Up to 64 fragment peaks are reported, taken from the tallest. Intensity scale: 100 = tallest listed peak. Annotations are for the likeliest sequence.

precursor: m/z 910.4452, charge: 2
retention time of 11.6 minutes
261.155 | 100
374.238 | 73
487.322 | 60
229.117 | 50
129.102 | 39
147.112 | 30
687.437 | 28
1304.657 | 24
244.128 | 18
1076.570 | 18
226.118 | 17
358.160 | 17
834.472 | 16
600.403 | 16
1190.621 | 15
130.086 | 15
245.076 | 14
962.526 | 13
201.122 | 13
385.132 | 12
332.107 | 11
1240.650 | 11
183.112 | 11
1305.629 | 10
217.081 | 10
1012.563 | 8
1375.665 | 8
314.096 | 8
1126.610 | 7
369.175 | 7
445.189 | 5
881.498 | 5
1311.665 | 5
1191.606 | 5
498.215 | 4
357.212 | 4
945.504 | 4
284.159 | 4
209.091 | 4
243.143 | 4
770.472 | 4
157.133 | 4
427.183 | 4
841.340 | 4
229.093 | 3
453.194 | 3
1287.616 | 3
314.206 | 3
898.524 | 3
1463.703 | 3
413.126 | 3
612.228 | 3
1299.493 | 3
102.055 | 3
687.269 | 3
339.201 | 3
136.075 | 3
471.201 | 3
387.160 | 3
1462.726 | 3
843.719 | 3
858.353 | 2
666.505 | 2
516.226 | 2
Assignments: y2 261.155 | y3 374.238 | y4 487.322 | b2 229.117 | y1-H2O 129.102 | y1 147.112 | y6 687.437 | y11 1304.657 | y2-NH3 244.128 | y9 1076.570 | b3 358.160 | y7 834.472 | y5 600.403 | y10 1190.621 | y1-NH3 130.086 | DE internal 245.076 | y8 962.526 | a2 201.122 | DES internal 332.107 | y11-CH4SO 1240.650 | ES internal 217.081 | DES-H2O internal 314.096 | y10-CH4SO 1126.610 | b4 445.189 | b5-H2O 498.215 | y3-NH3 357.212 | y8-NH3 945.504 | y2-H2O 243.143 | y7-CH4SO 770.472 | b4-H2O 427.183 | NN internal 229.093 | SLL internal 314.206 | Imm-E 102.055 | SANN internal 387.160 | y13 1462.726 | b8 858.353 | b5 516.226
Top hit: LDESANNNQM(ox)SLLLNK, 99%
PTMs: oxidation on M10; Elemental formula: C74H126N22O29S; Calculated monoisotopic mass: 1818.8782 Da; Precursor mass error: -1.3 ppm; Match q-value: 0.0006; Taxon: Dictyostelium discoideum

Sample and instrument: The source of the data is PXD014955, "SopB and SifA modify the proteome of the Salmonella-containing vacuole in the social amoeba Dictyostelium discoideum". Species in the dataset: Dictyostelium discoideum and Salmonella enterica subsp. enterica serovar Typhimurium str. 14028S. Sample conditions: fraction: gel slice 2. The peptides come from proteins digested with trypsin. Data were collected with HCD fragmentation on Q Exactive.